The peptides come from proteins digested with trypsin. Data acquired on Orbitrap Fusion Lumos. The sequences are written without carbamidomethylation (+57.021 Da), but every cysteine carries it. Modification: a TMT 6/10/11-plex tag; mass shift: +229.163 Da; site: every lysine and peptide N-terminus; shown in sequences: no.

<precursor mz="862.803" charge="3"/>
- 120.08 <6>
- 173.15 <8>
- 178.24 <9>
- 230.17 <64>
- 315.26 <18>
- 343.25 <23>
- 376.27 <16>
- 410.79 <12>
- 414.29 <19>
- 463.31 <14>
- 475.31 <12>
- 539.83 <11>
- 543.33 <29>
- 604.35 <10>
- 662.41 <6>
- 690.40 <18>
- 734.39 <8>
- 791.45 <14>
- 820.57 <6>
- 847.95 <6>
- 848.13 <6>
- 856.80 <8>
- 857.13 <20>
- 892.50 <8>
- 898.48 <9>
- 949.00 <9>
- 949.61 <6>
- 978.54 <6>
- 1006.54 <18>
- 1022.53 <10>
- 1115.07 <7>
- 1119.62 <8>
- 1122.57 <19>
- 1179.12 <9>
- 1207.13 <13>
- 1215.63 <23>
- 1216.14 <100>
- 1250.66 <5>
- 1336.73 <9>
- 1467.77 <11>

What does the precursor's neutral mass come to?
The neutral mass is 2585.387 Da, from (m/z − 1.00728) × 3.

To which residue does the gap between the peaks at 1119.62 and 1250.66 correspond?
The gap equals 131.04 and corresponds to methionine (M), which has a residue mass of 131.04.

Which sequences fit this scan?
{"IAEFTTNLMEEEEKSK": 0.99}

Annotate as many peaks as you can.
{"120.08": "imm(F)", "230.17": "intact tag", "315.26": "a1", "343.25": "b1", "376.27": "y1", "410.79": "y3(2+)", "414.29": "b2", "463.31": "y2", "475.31": "y4(2+)", "539.83": "y5(2+)", "543.33": "b3", "604.35": "y6(2+)", "662.41": "a4", "690.40": "b4", "734.39": "y8(2+)", "791.45": "b5", "820.57": "y3", "847.95": "y10(2+)", "856.80": "precursor-H2O(3+)", "857.13": "precursor-NH3(3+)", "892.50": "b6", "898.48": "y11(2+)", "949.00": "y12(2+)", "949.61": "y4", "978.54": "a7", "1006.54": "b7", "1022.53": "y13(2+)", "1119.62": "b8", "1122.57": "y15(2+)", "1250.66": "b9", "1336.73": "y7", "1467.77": "y8"}

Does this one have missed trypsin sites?
1, on the C-terminal side of K14.

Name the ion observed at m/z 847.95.
The peak at m/z 847.95 comes from y10(2+), that is, the last 10 residues (NLMEEEEKSK), charge 2+.

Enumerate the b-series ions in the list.
b1, b2, b3, b4, b5, b6, b7, b8 and b9.